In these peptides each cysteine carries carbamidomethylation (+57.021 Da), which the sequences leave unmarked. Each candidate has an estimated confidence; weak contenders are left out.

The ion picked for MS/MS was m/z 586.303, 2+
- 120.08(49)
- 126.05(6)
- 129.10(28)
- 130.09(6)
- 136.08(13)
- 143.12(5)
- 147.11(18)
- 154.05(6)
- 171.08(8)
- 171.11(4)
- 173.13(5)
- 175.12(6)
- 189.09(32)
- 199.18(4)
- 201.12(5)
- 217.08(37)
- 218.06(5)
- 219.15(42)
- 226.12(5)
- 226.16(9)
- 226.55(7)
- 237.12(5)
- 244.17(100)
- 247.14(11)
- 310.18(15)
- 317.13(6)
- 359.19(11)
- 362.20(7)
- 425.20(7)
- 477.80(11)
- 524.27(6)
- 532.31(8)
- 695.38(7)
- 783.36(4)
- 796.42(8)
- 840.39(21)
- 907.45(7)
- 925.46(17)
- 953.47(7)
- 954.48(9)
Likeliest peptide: FVETYGLNTK
Confidence: very strong, 99%
Chemical formula: C54H82N12O17
Calculated monoisotopic mass: 1170.5921 Da
Intensity explained: 39%
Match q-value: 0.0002
Source protein: Aspartyl/glutamyl-tRNA(Asn/Gln) amidotransferase subunit B (gatB, H9UEJ8)
Location: 310-319
Neutral mass: 1170.591 Da
Residues the ladder does not order: F1-V2, G6-L7, N8-T9
Identified fragments:
147.11 → y1
362.20 → y3
532.31 → y5
695.38 → y6
796.42 → y7
925.46 → y8
247.14 → b2
129.10 → y1-H2O
130.09 → y1-NH3
907.45 → y8-H2O
219.15 → a2
120.08 → Imm-F
136.08 → Imm-Y

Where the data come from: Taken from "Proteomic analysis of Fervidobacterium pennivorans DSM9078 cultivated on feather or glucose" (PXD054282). The biological material was derived from Fervidobacterium pennivorans DSM 9078. Recorded for this sample: strain: DSM 9078; genome: CP003260. Proteins were proteolysed with trypsin. The measurements were made on Orbitrap Exploris 480.